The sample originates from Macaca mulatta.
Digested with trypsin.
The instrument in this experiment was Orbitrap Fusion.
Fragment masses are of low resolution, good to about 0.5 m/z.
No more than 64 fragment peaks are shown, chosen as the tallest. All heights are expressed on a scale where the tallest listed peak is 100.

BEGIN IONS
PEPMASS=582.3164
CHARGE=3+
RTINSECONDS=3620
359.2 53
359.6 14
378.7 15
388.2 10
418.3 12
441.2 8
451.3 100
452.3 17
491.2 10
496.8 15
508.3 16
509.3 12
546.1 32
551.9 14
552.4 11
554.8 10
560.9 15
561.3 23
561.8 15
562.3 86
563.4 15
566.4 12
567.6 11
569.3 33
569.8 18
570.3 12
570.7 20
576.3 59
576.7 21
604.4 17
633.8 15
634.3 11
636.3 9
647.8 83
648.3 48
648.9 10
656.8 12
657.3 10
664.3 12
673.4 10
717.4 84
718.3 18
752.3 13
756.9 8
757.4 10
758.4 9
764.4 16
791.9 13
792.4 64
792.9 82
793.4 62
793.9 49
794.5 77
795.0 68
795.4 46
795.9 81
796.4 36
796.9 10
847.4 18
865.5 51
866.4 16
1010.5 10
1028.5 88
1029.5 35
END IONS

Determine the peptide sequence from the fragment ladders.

Precursor m/z 582.3164, charge 3+, neutral mass 1743.927 Da.

b ladder, read from the N-terminal end, beginning with a proton (1.007):
b1 418.3: +417.3 = L/I with the terminal +304.21
b2 604.4: +186.1 = W
b3 764.4: +160.0 = C(+57.02)
b4 865.5: +101.1 = T
b5 1028.5: +163.0 = Y
Step from the last b ion to MH+ less water: 698.4 = a gap that this step does not resolve

So far the sequence reads [TMTpro]-LWC[Carbamidomethyl]TY<gap 698.4>, with masses in place of the unread parts. I and L are not distinguished.

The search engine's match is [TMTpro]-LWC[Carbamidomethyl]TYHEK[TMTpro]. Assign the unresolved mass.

698.4: HEK[TMTpro], 698.404 by calculation
Calculated mass 1743.926 Da; observed 1743.927 Da.

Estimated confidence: almost certain
Peak assignments: 451.3 = y1; 717.4 = y3; 491.2 = y5²⁺; 664.3 = y7²⁺; 418.3 = b1; 604.4 = b2; 764.4 = b3; 865.5 = b4; 1028.5 = b5; 647.8 = b7²⁺; 452.3 = y1 M+1; 718.3 = y3 M+1; 866.4 = b4 M+1; 1029.5 = b5 M+1